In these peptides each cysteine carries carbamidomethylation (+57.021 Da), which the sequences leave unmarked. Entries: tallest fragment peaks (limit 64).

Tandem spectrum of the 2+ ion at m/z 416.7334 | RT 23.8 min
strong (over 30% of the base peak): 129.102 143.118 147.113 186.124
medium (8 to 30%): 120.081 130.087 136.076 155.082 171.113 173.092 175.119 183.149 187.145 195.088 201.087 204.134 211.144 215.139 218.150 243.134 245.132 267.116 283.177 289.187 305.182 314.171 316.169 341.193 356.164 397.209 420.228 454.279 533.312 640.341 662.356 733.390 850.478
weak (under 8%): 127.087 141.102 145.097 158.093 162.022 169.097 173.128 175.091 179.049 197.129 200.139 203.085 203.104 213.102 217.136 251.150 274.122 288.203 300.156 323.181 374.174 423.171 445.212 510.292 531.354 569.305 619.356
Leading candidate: VAEIMAAK
Estimated confidence: 99%
Elemental formula: C36H65N9O11S; Calculated mass: 831.4524 Da; Mass error: -0.2 ppm; Explained intensity: 45%; Bond coverage: 7 of 7; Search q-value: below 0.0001; Protein's organism: Proteus mirabilis
Peak identities: 129.102 -> y1-H2O | 143.118 -> a2 | 147.113 -> y1 | 289.187 -> y3 | 420.228 -> y4 | 130.087 -> y1-NH3 | 218.150 -> y2 | 171.113 -> b2 | 314.171 -> int(AEI) | 733.390 -> y7 | 662.356 -> y6 | 533.312 -> y5 | 356.164 -> int(EIM-H2O) | 316.169 -> int(IMA) | 200.139 -> y2-H2O | 445.212 -> int(AEIM) | 374.174 -> int(EIM) | 274.122 -> int(MAA) | 300.156 -> b3

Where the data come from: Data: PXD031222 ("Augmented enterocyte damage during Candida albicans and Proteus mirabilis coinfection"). Species in the dataset: Candida albicans and Proteus mirabilis HI4320. The digesting enzyme was trypsin. Acquired on Q Exactive HF.